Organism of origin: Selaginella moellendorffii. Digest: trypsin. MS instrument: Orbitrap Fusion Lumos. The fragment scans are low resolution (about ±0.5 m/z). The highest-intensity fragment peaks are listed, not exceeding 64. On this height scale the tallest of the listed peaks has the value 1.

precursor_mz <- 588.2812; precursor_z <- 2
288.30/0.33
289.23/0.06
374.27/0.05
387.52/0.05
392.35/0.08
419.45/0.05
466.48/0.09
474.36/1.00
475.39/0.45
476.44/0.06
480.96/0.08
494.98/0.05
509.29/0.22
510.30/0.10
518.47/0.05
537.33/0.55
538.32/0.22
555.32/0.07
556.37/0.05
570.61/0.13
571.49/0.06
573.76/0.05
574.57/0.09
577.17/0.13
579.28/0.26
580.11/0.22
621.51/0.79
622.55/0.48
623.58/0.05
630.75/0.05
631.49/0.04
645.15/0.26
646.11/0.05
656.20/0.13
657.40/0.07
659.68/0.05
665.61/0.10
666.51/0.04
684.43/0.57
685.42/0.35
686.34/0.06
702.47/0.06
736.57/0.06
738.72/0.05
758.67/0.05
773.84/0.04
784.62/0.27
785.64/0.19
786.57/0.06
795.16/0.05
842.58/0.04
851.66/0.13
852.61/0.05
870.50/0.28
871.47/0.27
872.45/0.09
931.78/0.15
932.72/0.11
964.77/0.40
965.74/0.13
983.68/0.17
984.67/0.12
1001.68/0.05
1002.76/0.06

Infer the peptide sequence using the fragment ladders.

The precursor appears at m/z 588.2812 with charge 2+; its neutral mass is 1174.548 Da.

y-ion ladder, read starting at the C-terminus, from H2O plus a proton (19.018):
y2 288.30: +269.28 = a gap (could be L/I + R, in either order)
y3 474.36: +186.06 = W
y4 621.51: +147.15 = F
y5 784.62: +163.11 = Y
y6 931.78: +147.16 = F
How far from the last y ion to MH+? 243.78 = a gap (could be D + E, or F + P, or L/I + M, or M(+15.99) + P, in either order)

b ladder as read from the N-terminus, with a proton (1.007) as the base:
b ion 392.35: +391.34 = an unresolved gap
b ion 555.32: +162.97 = Y
b ion 702.47: +147.15 = F
b ion 1001.68: +299.21 = a gap (could be L/I + W, in either order)
What remains between the final b ion and the whole peptide (MH+, less water)? 155.86 = R

Given the precursor mass, the b ion at 1001.68 and the y ion at 288.30 break bonds that are 113.42 apart: L/I

Reading, N- to C-terminus: <gap 243.78>FYFWLR (unresolved stretches are given as masses). Read L as L or I.

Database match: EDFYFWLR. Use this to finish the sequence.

243.78 Da is ED, whose residues add up to 244.070.
Peptide mass: 1174.545 Da (calculated).

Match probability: 0.99
What each peak is:
ion	m/z
y3	474.36
y4	621.51
b5-H2O	684.43
b4-H2O	537.33
y2	288.30
b6-H2O	870.50
y5	784.62
p-H2O^2+	579.28
b4-H2O 13C	538.32
b7-H2O	983.68
y6	931.78
b7-H2O 13C	984.67
y6 13C	932.72
y6^2+	466.48
b3	392.35
b4	555.32
b5	702.47
b3-H2O	374.27
b7	1001.68